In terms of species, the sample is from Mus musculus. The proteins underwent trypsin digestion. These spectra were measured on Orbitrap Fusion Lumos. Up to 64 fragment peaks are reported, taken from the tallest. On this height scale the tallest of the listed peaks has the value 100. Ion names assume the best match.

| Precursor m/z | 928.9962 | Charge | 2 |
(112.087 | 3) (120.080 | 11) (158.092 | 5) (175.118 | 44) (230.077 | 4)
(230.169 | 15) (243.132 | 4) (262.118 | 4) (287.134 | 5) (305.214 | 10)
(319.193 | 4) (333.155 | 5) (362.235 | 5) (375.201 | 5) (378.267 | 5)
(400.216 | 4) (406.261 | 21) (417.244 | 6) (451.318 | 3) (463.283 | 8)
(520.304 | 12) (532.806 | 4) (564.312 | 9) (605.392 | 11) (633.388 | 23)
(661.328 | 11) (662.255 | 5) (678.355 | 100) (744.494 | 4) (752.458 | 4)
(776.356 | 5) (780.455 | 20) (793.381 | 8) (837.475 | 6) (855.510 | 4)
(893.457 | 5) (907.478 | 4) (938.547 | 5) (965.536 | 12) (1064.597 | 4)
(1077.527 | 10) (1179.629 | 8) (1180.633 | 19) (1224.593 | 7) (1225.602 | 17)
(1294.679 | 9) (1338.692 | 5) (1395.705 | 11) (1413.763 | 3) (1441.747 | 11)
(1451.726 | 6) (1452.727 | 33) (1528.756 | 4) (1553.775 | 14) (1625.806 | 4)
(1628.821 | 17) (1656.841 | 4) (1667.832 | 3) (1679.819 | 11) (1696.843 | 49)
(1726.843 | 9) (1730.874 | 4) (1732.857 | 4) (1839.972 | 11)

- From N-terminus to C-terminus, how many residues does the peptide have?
  It has 14 residues.

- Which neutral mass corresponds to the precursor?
  1855.978 Da, from (m/z − 1.00728) × 2.

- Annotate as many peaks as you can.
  {"Imm-R-NH3": 112.087, "Imm-F": 120.080, "y1-NH3": 158.092, "y1": 175.118, "int. DN": 230.077, "int. LE": 243.132, "int. NF": 262.118, "y2-NH3": 287.134, "tag ion": 305.214, "int. FGQ": 333.155, "int. NFL": 375.201, "a1": 378.267, "y3-NH3": 400.216, "b1": 406.261, "y3": 417.244, "b2": 463.283, "b3": 520.304, "y4": 564.312, "a4": 605.392, "b4": 633.388, "y5-NH3": 661.328, "y5": 678.355, "a5": 752.458, "y6-NH3": 776.356, "b5": 780.455, "y6": 793.381, "b6": 837.475, "b7": 965.536, "b8": 1064.597, "y9": 1077.527, "b9": 1179.629, "y10": 1224.593, "y13": 1451.726}

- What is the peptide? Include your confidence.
  [+304.2071]-TGGLFGQVDNFLER, firm

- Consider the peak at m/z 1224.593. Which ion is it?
  The annotation at m/z 1224.593 is y10, which stands for the last 10 residues (FGQVDNFLER), charge 1+.

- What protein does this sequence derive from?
  Voltage-dependent L-type calcium channel subunit alpha-1S (Cacna1s, Q02789), residues 1601 to 1614.

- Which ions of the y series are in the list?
  y1, y3, y4, y5, y6, y9, y10 and y13.